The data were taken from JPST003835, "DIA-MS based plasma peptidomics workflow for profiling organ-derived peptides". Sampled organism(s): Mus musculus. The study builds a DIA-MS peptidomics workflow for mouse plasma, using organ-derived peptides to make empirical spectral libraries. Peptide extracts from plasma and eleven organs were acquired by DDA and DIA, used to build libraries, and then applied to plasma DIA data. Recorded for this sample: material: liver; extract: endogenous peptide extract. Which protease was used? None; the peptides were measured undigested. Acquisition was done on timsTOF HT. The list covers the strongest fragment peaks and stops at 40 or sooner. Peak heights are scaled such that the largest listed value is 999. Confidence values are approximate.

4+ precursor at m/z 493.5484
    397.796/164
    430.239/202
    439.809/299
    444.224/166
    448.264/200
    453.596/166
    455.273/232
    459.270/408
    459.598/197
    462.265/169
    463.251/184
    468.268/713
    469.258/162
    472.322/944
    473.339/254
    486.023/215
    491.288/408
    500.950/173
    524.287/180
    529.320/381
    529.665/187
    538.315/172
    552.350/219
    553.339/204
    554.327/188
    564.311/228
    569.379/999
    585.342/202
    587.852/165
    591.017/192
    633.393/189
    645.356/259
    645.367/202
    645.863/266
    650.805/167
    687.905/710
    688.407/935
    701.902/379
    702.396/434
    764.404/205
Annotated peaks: y4+ (472.322), y5+ +P (569.379), y14+++ (591.017), b8++ (524.287), b10++ +KN (645.356), b11++ +L (701.902), b11+++ (468.268), b13+++ +PL (538.315), y5-NH3+ (552.350), b10++ M+1 (645.863)
Leading candidate: SINRYERKKNLPLALR - 0.90
PTMs: none | Molecular formula: C87H151N29O23 | Precursor mass error: +5.4 ppm | Share of listed intensity explained: 35% | From protein: Alpha-1,3/1,6-mannosyltransferase ALG2 (Alg2, Q9DBE8) | Position in protein: 230-245 | Organism: Mus musculus